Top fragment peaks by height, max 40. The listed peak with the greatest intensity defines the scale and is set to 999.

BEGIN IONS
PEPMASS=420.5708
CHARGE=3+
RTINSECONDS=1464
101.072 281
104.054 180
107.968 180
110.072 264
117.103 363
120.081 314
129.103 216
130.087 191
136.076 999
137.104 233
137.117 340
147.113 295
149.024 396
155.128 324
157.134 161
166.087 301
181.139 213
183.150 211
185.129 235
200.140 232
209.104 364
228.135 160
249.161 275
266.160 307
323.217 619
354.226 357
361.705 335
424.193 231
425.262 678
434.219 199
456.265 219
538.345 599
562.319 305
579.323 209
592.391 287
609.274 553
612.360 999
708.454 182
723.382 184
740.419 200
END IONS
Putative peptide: AHSGAQGLLAAQK(+8)
Assignment confidence: very strong, 99%
Formula: C47[13C]6H90N16[15N]2O17
Theoretical neutral mass: 1258.6873 Da
Precursor mass error: +2.6 ppm
Intensity explained: 34%
Cleavages seen: 8 of 12
Source protein: Tyrosine--tRNA ligase, mitochondrial (YARS2, Q9Y2Z4)
Position in protein: 31-43
Organism: Homo sapiens
Order taken from the database: A1-H2, S3-A5, A11-Q12
Fragment annotation:
immonium Q 101.072
immonium H 110.072
y1-H2O 137.117
y1 155.128
b2 209.104
y2-NH3 266.160
y3 354.226
b5 424.193
y4 425.262
y5 538.345
b7 609.274
y7 708.454

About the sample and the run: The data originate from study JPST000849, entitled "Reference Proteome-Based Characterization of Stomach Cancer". The analysed material came from Homo sapiens. Experimental condition: strain: MKN-74; material: cells; health: stomach cancer; fraction: fraction 7. Digestion: trypsin. MS2 spectra: HCD, acquired on Q Exactive.